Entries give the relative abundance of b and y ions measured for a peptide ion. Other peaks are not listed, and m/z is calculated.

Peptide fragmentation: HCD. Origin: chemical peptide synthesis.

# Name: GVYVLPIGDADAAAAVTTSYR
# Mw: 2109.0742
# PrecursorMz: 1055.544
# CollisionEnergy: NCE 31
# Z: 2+
m/z|Relative intensity|assignment
157.097|0.02|b2
175.119|0.03|y1
320.160|0.87|b3
338.182|0.02|y2
419.229|0.45|b4
425.214|0.03|y3
526.262|0.03|y4
532.313|0.07|b5
627.310|0.12|y5
629.366|0.02|b6
656.312|0.01|y13²⁺
726.378|0.08|y6
789.892|0.17|y16²⁺
797.415|0.10|y7
846.434|0.06|y17²⁺
868.452|0.11|y8
939.489|0.09|y9
1010.527|0.22|y10
1125.553|0.08|y11
1196.591|0.16|y12
1311.618|0.11|y13
1368.639|0.26|y14
1481.723|0.06|y15
1578.776|1.00|y16
1691.860|0.10|y17
1790.928|0.01|y18

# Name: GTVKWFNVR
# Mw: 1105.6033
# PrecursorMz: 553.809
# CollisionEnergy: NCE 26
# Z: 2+
m/z|Relative intensity|assignment
159.076|0.48|b2
175.119|0.02|y1
258.145|0.09|b3
274.187|0.05|y2
386.240|0.03|b4
388.230|0.05|y3
425.240|0.09|y6²⁺
474.774|0.08|y7²⁺
525.298|0.01|y8²⁺
535.299|0.16|y4
572.319|0.02|b5
721.378|0.18|y5
849.473|0.21|y6
948.541|1.00|y7

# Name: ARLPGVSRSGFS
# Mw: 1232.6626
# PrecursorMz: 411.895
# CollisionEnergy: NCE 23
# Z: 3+
m/z|Relative intensity|assignment
106.050|0.24|y1
248.156|0.02|b5²⁺
253.118|0.02|y2
297.690|0.03|b6²⁺
320.656|0.02|y6²⁺
341.230|0.04|b3
370.190|0.02|y7²⁺
419.256|0.05|b8²⁺
462.772|0.01|b9²⁺
491.283|0.27|b10²⁺
495.304|0.33|b5
553.273|0.03|y5
564.817|1.00|b11²⁺
594.372|0.05|b6
640.305|0.30|y6
739.373|0.01|y7
796.395|0.02|y8

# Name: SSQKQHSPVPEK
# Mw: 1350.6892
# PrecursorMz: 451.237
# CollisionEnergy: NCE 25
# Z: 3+
m/z|Relative intensity|assignment
147.113|0.32|y1
175.071|0.12|b2
276.155|0.02|y2
285.168|0.20|y5²⁺
328.684|0.18|y6²⁺
348.675|0.48|b6²⁺
373.208|0.70|y3
392.191|1.00|b7²⁺
440.717|0.02|b8²⁺
472.277|0.05|y4
490.251|0.25|b9²⁺
525.291|0.15|y9²⁺
538.778|0.05|b10²⁺
559.283|0.05|b5
569.329|0.83|y5
589.320|0.25|y10²⁺
603.299|0.38|b11²⁺
632.836|0.08|y11²⁺
656.361|0.25|y6
696.342|0.10|b6
783.374|0.08|b7
979.496|0.08|b9